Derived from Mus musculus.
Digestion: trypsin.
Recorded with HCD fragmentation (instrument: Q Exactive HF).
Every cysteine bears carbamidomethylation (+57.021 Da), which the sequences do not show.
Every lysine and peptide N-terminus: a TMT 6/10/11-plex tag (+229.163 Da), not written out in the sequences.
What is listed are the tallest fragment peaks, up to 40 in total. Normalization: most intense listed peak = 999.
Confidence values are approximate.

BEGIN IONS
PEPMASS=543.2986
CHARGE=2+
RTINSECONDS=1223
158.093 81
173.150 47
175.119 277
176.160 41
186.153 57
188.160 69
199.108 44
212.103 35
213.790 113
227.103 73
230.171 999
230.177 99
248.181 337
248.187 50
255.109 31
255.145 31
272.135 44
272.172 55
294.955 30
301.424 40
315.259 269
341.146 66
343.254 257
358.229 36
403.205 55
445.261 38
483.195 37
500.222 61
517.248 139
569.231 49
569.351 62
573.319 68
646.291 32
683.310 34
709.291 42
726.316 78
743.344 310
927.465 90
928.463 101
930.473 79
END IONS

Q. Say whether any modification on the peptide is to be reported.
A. No, none to report.

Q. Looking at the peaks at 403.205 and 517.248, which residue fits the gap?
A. It works out to 114.043, which fits asparagine (N) (residue mass 114.043).

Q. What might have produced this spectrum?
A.
  LPENGGNR - 0.99

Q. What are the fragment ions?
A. 158.093 y1-NH3; 175.119 y1; 230.171 cleaved tag; 272.135 y2-NH3; 315.259 a1; 341.146 internal PEN; 343.254 b1; 403.205 y4; 500.222 y5-NH3; 517.248 y5; 569.231 internal PENGGN; 569.351 b3; 646.291 y6; 726.316 y7-NH3; 743.344 y7